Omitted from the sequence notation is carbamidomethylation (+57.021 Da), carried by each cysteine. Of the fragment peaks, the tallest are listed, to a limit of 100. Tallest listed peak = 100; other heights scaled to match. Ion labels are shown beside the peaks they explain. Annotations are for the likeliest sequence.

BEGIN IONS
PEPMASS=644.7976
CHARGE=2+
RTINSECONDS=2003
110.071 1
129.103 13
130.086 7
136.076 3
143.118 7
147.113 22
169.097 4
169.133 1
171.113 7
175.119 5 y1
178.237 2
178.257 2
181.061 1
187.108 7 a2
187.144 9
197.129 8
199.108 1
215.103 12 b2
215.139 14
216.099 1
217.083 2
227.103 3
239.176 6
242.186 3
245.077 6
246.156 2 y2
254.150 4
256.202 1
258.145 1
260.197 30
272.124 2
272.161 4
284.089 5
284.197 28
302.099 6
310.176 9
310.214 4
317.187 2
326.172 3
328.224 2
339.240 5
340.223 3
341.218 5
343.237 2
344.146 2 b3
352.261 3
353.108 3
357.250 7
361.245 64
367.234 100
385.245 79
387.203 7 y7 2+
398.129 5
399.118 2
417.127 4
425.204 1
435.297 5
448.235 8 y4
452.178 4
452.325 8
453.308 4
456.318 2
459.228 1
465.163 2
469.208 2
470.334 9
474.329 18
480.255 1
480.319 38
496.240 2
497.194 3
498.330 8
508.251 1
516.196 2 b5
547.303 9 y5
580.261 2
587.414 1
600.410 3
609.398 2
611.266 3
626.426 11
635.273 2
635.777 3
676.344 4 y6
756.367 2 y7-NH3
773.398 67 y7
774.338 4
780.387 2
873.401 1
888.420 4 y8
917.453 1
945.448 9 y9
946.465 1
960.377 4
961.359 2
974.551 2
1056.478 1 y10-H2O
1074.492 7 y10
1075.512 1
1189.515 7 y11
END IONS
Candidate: VDEGDPEVMAAR (firm, 99%)
Formula: C52H85N15O21S
Monoisotopic mass: 1287.5765 Da
Precursor mass error: +3.2 ppm
Bond coverage: 10 of 11
Stretches of unproven order: M9-A10

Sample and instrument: This sample is of Moorella thermoacetica ATCC 39073 origin. Experimental condition: strain: ATCC 39073. Peptides were generated by digestion with trypsin. MS instrument: Orbitrap Fusion Lumos | fragmentation: HCD.